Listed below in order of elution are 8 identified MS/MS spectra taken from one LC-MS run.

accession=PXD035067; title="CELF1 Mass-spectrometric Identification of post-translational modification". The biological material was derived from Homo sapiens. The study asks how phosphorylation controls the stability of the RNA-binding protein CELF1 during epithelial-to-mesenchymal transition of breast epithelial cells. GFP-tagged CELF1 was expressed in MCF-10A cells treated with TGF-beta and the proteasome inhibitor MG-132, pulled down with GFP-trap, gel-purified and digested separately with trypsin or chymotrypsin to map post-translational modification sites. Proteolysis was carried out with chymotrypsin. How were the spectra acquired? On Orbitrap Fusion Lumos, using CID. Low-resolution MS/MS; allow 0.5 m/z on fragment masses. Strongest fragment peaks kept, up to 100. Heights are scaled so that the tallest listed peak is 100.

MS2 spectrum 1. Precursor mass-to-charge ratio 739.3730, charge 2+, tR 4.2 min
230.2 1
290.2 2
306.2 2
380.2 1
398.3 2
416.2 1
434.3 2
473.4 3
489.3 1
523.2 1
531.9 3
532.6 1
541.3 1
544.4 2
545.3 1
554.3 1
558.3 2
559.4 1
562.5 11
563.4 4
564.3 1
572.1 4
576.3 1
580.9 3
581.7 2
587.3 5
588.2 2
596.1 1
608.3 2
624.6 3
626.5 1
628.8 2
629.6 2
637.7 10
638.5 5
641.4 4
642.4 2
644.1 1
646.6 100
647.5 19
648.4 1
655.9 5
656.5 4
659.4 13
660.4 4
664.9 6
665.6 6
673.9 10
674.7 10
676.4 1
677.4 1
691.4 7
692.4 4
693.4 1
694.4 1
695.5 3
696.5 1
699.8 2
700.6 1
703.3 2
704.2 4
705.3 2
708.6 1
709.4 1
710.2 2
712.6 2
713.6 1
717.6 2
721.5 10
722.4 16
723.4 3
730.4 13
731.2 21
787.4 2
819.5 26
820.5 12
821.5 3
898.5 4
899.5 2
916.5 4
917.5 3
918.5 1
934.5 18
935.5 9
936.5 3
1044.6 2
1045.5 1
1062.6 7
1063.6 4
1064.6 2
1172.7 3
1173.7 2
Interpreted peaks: y2 +RM (306.2); y3 +K (434.3); y4 +Q (562.5); y5 +E (691.4); y6 +K (819.5); y7 +D (934.5); y8 +K (1062.6); y8 2+ (531.9); y10 2+ +TQ (646.6); b6 (659.4); y10-H2O 2+ (637.7); b4-H2O (398.3); b6-H2O (641.4); b8-H2O (898.5); precursor-H2O 2+ (730.4); precursor-NH3 2+ (731.2); y4 M+1 (563.4); b6 M+1 (660.4); y5 M+1 (692.4); y6 M+1 (820.5); y7 M+1 (935.5); y8 M+1 (1063.6)
Rank 1: ADTQKDKEQKRM [high, 99%]
Calculated monoisotopic mass: 1476.7355 Da | Mass error: -2.7 ppm | Cleavages seen: 8 of 11

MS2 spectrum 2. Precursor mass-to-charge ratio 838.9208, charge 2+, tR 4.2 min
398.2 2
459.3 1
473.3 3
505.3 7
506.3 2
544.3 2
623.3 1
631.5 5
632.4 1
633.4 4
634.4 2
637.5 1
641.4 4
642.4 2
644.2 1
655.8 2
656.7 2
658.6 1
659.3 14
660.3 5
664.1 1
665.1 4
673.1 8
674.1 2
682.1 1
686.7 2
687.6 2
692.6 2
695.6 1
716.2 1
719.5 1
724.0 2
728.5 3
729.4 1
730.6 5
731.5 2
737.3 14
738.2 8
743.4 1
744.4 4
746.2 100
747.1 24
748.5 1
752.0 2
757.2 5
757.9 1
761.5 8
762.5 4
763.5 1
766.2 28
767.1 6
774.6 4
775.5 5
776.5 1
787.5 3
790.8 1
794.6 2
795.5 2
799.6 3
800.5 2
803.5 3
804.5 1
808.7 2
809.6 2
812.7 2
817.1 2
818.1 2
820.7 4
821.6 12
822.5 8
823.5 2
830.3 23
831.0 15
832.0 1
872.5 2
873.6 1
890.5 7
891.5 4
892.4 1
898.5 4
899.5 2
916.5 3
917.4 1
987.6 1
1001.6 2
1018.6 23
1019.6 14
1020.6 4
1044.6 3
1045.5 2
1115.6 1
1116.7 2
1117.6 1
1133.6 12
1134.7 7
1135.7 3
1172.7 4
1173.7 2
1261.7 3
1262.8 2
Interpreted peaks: y4 (505.3); y5 +K (633.4); y6 +Q (761.5); y7 +E (890.5); y8 +K (1018.6); y9 +D (1133.6); y10 +K (1261.7); y12 2+ +TQ (746.2); y13 2+ +D (803.5); b6 (659.3); b7 +K (787.5); b8 +E (916.5); b9 +Q (1044.6); b10 +K (1172.7); b13 2+ +RMA (766.2); y6-NH3 (744.4); y8-NH3 (1001.6); y9-NH3 (1116.7); b6-H2O (641.4); b8-H2O (898.5); precursor-H2O 2+ (830.3); y4 M+1 (506.3); y5 M+1 (634.4); b6 M+1 (660.3); y6 M+1 (762.5); y7 M+1 (891.5); b8 M+1 (917.4); y8 M+1 (1019.6); b9 M+1 (1045.5); y9-NH3 M+1 (1117.6); y9 M+1 (1134.7); b10 M+1 (1173.7); y10 M+1 (1262.8)
Rank 1: ADTQKDKEQKRMAQ [high, 99%]
Calculated monoisotopic mass: 1675.8312 Da | Mass error: -2.5 ppm | Cleavages seen: 10 of 13

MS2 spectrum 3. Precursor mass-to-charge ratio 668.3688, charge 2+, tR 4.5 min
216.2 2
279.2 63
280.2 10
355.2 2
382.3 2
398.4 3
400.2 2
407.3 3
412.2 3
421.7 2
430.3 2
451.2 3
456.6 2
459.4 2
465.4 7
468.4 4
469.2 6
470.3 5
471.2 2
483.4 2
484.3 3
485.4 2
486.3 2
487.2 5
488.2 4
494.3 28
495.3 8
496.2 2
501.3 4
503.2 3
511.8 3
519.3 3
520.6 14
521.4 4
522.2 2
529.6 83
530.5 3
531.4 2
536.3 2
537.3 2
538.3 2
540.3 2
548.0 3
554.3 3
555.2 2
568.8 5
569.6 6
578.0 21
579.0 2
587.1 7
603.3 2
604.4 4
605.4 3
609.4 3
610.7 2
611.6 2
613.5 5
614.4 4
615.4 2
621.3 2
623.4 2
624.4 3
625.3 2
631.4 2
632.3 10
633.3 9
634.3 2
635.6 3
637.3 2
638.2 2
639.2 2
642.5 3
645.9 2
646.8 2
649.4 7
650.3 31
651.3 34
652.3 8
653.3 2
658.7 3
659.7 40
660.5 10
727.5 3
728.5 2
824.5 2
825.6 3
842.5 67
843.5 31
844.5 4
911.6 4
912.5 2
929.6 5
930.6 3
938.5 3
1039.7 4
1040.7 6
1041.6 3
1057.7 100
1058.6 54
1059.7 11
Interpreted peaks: y2 +PY (279.2); y3 +K (407.3); y4 +S (494.3); y5 +D (609.4); y8 +SKN (938.5); b3 +LKR (398.4); b5 +SK (613.5); b6 +N (727.5); b7 +D (842.5); b8 +S (929.6); b9 +K (1057.7); b9 2+ (529.6); b10 2+ +P (578.0); b4-NH3 (468.4); b7-NH3 (825.6); b8-H2O (911.6); b9-H2O (1039.7); b9-NH3 (1040.7); b9-H2O 2+ (520.6); precursor-H2O 2+ (659.7); y4 M+1 (495.3); b6 M+1 (728.5); b7 M+1 (843.5); b8 M+1 (930.6); b9-NH3 M+1 (1041.6); b9 M+1 (1058.6)
Rank 1: LKRSKNDSKPY [high, 99%]
Calculated monoisotopic mass: 1334.7306 Da | Mass error: -5.7 ppm | Cleavages seen: 7 of 10

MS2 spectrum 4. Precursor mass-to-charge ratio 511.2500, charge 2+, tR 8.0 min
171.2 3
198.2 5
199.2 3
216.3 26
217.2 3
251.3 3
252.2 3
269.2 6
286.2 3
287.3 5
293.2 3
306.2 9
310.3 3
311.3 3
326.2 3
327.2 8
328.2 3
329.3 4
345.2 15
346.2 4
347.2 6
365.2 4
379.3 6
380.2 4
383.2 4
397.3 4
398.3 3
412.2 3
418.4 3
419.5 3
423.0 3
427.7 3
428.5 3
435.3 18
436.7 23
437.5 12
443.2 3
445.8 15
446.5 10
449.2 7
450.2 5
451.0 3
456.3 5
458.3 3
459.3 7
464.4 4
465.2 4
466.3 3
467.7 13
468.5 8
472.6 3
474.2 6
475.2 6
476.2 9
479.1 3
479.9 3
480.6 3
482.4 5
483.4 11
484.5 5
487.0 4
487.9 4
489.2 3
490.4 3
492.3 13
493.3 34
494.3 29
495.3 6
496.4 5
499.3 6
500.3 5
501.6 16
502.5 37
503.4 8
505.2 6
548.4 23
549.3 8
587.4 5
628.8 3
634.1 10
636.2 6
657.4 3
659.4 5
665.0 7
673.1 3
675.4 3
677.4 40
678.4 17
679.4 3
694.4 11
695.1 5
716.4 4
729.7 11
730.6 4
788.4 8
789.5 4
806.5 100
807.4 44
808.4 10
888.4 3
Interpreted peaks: y2 +RM (306.2); y3 +E (435.3); y4 +I (548.4); y5 +E (677.4); y6 +E (806.5); b2 +SK (216.3); b3 +E (345.2); b4 +E (474.2); b5 +I (587.4); b6 +E (716.4); y5-H2O (659.4); y6-H2O (788.4); b2-H2O (198.2); b3-H2O (327.2); b4-H2O (456.3); precursor-H2O 2+ (502.5); y4 M+1 (549.3); y5 M+1 (678.4); y6 M+1 (807.4)
Rank 1: SKEEIERM [high, 99%]
Calculated monoisotopic mass: 1020.4910 Da | Mass error: -5.4 ppm | Cleavages seen: 5 of 7

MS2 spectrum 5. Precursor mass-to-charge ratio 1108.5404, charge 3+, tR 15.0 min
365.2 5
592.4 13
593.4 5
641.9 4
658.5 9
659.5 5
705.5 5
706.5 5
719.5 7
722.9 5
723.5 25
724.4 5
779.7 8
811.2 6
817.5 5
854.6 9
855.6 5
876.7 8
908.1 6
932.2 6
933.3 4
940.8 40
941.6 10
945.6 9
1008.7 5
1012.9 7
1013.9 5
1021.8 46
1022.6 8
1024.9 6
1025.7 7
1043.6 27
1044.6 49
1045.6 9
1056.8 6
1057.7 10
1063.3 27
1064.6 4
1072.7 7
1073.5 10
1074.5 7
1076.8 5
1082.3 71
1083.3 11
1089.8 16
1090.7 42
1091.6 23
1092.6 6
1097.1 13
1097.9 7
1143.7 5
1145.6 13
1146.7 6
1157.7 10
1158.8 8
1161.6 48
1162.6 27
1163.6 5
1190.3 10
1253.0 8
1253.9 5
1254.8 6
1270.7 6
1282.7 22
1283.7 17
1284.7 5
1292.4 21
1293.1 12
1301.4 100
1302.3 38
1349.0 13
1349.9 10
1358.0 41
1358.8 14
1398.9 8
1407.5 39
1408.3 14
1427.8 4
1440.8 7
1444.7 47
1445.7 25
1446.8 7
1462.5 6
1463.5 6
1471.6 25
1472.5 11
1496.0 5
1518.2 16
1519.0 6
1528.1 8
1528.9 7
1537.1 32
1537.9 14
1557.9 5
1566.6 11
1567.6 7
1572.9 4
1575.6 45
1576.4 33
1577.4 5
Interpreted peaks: y7 (817.5); y8 +K (945.6); y10 +SE (1161.6); y13 +PAD (1444.7); y13 2+ (722.9); y14 +K (1572.9); y18 2+ (1021.8); y22 2+ (1253.0); y23 2+ +P (1301.4); y24 2+ +L (1358.0); y25 2+ +V (1407.5); y26 2+ +K (1471.6); y27 2+ +M (1537.1); y28 3+ +N (1063.3); b6 (723.5); b9 +PGM (1008.7); b10 +H (1145.6); b11 +H (1282.7); b11 2+ (641.9); b15 2+ (876.7); b16 2+ +K (940.8); b19 2+ +PAD (1082.3); b21 2+ +SE (1190.3); b27 2+ (1518.2); b28 2+ +D (1575.6); y10-H2O (1143.7); y23-H2O 2+ (1292.4); b3-H2O (365.2); b5-H2O (592.4); b6-H2O (705.5); b6 M+1 (724.4); b10 M+1 (1146.7); y10 M+1 (1162.6); b11 M+1 (1283.7); y13 M+1 (1445.7)
Rank 1: HNMKVLPGMHHPIQMKPADSEKNNAVEDR [high, 99%]
Calculated monoisotopic mass: 3322.6122 Da | Mass error: -3.8 ppm | Cleavages seen: 17 of 28

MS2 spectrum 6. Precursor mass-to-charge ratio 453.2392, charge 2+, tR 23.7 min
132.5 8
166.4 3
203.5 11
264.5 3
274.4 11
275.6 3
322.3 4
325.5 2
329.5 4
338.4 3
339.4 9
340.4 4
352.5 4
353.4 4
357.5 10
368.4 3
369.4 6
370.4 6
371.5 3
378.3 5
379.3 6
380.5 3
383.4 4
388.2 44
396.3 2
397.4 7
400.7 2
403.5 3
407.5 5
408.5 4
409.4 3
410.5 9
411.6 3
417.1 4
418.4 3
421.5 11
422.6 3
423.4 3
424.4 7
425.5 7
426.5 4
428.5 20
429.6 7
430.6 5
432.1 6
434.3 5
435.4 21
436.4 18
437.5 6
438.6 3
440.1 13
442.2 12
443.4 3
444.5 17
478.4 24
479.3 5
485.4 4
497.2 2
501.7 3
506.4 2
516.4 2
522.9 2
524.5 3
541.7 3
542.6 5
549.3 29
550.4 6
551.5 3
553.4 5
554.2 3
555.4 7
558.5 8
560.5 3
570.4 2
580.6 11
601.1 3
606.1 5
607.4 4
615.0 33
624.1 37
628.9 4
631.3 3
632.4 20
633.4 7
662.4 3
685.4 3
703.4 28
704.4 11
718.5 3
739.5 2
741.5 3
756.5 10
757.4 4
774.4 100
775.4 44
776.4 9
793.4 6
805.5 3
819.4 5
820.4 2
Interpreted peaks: y2 +AL (203.5); y3 +A (274.4); y4 +M[Oxidation] (421.5); y5 +G (478.4); y6 +A (549.3); y7 +L (662.4); b4 (357.5); b5 +A (428.5); b6 +G (485.4); b7 +M[Oxidation] (632.4); b8 +A (703.4); b9 +A (774.4); b4-H2O (339.4); b5-H2O (410.5); b9-H2O (756.5); precursor-H2O 2+ (444.5); b5-H2O M+1 (411.6); y4 M+1 (422.6); b5 M+1 (429.6); y5 M+1 (479.3); y6 M+1 (550.4); b7 M+1 (633.4); b8 M+1 (704.4); b9-H2O M+1 (757.4); b9 M+1 (775.4)
Rank 1: VGSLAGM[Oxidation]AAL [high, 99%]
Calculated monoisotopic mass: 904.4688 Da | Mass error: -5.5 ppm | Cleavages seen: 7 of 9

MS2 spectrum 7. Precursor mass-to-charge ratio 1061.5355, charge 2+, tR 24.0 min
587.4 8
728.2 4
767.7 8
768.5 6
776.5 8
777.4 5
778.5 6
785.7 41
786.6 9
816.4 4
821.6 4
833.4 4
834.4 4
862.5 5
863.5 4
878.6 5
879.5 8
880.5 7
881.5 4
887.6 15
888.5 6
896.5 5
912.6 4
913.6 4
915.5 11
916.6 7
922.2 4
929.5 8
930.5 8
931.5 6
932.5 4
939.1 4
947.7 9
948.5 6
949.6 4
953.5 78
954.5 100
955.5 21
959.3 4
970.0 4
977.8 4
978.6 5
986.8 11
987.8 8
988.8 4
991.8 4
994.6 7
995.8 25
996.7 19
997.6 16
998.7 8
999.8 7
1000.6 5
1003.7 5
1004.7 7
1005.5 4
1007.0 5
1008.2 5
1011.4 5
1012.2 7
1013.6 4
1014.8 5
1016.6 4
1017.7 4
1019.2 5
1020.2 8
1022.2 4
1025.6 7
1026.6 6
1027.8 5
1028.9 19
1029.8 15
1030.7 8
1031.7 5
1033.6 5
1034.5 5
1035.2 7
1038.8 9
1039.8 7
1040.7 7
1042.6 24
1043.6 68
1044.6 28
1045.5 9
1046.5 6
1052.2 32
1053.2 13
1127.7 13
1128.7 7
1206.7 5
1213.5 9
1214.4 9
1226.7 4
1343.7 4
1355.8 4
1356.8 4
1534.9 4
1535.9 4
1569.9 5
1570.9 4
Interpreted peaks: y11 (1206.7); y12 +H (1343.7); y17 2+ (947.7); b7 (778.5); b8 +H (915.5); b10 +PD (1127.7); b11 +V (1226.7); b12 +E (1355.8); b14 +VD (1569.9); b14 2+ (785.7); a8 or b16 2+ (887.6); b18 2+ or b9-NH3 (995.8); precursor-H2O 2+ (1052.2); b8 M+1 (916.6); b10 M+1 (1128.7); b12 M+1 (1356.8); b14 M+1 (1570.9)
Rank 1: KVGHSIRHPDVEVDGFSEL picked at isotope +1 [high, 99%]
Calculated monoisotopic mass: 2120.0651 Da | Cleavages seen: 7 of 18

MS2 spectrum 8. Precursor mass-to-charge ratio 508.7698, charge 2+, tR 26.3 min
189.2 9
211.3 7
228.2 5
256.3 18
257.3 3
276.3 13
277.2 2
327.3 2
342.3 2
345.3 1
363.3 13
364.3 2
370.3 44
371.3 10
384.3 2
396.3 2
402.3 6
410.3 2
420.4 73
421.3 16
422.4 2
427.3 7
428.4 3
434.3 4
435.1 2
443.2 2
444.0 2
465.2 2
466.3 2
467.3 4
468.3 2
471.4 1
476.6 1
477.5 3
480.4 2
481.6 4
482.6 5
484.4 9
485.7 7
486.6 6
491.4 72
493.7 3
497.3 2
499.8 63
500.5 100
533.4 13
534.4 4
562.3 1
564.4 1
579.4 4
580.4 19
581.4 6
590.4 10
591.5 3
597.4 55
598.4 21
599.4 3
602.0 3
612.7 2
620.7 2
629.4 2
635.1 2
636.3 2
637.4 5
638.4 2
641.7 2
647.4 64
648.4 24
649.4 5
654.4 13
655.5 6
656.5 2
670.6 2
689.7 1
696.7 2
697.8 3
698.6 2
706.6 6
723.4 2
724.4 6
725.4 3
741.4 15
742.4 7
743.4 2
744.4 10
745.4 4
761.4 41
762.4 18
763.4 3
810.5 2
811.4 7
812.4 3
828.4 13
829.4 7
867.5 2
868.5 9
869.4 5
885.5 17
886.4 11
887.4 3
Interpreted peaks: y2 +GL (189.2); y3 +S (276.3); y4 +S (363.3); y5 +G (420.4); y6 +L (533.4); y7 +G (590.4); y8 +G (647.4); y9 +N (761.4); b3 +AAL (256.3); b4 +N (370.3); b5 +G (427.3); b6 +G (484.4); b7 +L (597.4); b8 +G (654.4); b9 +S (741.4); b10 +S (828.4); b11 +G (885.5); y5-H2O (402.3); y8-H2O (629.4); y9-NH3 (744.4); b6-NH3 (467.3); b7-H2O (579.4); b7-NH3 (580.4); b8-H2O (636.3); b8-NH3 (637.4); b9-NH3 (724.4); b10-H2O (810.5); b10-NH3 (811.4); b11-NH3 (868.5); a3 (228.2); precursor-H2O 2+ (499.8); y4 M+1 (364.3); b4 M+1 (371.3); y5 M+1 (421.3); b5 M+1 (428.4); y6 M+1 (534.4); b7-NH3 M+1 (581.4); y7 M+1 (591.5); b7 M+1 (598.4); b8-NH3 M+1 (638.4); y8 M+1 (648.4); b8 M+1 (655.5); b9-NH3 M+1 (725.4); b9 M+1 (742.4); y9-NH3 M+1 (745.4); y9 M+1 (762.4); b10-NH3 M+1 (812.4); b10 M+1 (829.4); b11-NH3 M+1 (869.4); b11 M+1 (886.4)
Rank 1: AALNGGLGSSGL [high, 99%]
Calculated monoisotopic mass: 1015.5298 Da | Mass error: -4.7 ppm | Cleavages seen: 9 of 11